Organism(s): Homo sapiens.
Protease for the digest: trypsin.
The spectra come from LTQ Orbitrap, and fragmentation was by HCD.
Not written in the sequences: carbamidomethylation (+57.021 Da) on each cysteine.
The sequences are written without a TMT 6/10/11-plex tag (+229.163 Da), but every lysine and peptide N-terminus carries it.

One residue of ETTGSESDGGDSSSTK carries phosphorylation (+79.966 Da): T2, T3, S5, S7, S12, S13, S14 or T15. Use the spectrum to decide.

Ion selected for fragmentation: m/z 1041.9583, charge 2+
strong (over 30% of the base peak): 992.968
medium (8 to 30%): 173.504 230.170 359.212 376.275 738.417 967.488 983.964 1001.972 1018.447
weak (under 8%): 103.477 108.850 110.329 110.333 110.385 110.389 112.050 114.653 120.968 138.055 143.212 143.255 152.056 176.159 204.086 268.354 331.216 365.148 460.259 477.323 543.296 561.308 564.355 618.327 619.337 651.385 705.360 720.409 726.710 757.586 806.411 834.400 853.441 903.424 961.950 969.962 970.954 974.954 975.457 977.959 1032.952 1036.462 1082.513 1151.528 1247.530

Position of the modification: S7. Written out: ETTGSES(+79.97)DGGDSSSTK. Supporting ion data: b5 at 705.360 and b6 at 834.400. Fit: S7, not S5. b3 at 561.308, b5 at 705.360 and b6 at 834.400 will fit S7 but will not fit T3. Ion evidence (b2 at 460.259, b3 at 561.308 and b5 at 705.360) fits S7, not T2.

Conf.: near certain
Annotation:
* 230.170 = tag ion
* 331.216 = a1
* 359.212 = b1
* 376.275 = y1
* 460.259 = b2
* 477.323 = y2
* 543.296 = b3-H2O
* 561.308 = b3
* 564.355 = y3
* 618.327 = b4
* 651.385 = y4
* 705.360 = b5
* 720.409 = y5-H2O
* 738.417 = y5
* 806.411 = a6
* 834.400 = b6
* 853.441 = y6
* 903.424 = b7-H3PO4
* 967.488 = y8
* 992.968 = prec-H3PO4²⁺
* 1018.447 = b8-H3PO4
* 1032.952 = prec-H2O²⁺
* 1082.513 = y9
* 1151.528 = y10-H3PO4
* 1247.530 = b11-H3PO4